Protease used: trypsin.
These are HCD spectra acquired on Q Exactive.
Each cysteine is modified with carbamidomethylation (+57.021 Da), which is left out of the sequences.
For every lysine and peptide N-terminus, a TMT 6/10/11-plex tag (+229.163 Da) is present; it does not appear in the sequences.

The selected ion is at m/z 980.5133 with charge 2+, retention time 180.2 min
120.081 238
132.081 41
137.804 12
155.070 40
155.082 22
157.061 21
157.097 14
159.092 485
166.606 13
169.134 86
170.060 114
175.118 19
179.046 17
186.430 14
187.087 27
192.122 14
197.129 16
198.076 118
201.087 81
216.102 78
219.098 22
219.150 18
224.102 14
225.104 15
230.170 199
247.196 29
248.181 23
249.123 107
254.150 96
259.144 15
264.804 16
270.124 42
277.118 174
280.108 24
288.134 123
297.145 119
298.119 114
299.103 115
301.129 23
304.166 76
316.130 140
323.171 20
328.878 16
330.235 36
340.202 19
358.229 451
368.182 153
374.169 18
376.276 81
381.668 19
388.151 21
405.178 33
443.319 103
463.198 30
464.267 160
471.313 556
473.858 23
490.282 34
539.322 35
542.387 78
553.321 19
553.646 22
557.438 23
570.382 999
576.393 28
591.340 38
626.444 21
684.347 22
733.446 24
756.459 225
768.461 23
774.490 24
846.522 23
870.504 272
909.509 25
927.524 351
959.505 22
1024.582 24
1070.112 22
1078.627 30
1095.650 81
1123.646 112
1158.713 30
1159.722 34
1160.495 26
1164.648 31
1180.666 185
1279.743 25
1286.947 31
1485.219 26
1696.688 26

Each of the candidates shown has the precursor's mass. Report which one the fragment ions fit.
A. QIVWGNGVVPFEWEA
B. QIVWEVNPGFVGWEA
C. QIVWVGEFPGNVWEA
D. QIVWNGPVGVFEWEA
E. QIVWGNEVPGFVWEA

Pick D, QIVWNGPVGVFEWEA. The counts of b and y ions that match are 8 for A, 6 for B, 6 for C, 12 for D and 7 for E.

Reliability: 0.99
Labelled peaks: Imm-F at 120.081 | int(GP) at 155.082 | int(VG) at 157.097 | Imm-W at 159.092 | int(PV-CO) at 169.134 | int(PV) at 197.129 | y2-H2O at 201.087 | y2 at 219.098 | cleaved tag at 230.170 | int(FE-CO) at 249.123 | int(GPV) at 254.150 | int(FE) at 277.118 | int(EW-CO) at 288.134 | int(EW-H2O) at 298.119 | int(WN) at 301.129 | int(GVF) at 304.166 | int(EW) at 316.130 | a1 at 330.235 | b1 at 358.229 | y3 at 405.178 | a2 at 443.319 | int(FEW) at 463.198 | b2 at 471.313 | a3 at 542.387 | b3 at 570.382 | b4 at 756.459 | b5 at 870.504 | b6-H2O at 909.509 | b6 at 927.524 | b7 at 1024.582 | a8 at 1095.650 | b8 at 1123.646 | b9 at 1180.666 | b10 at 1279.743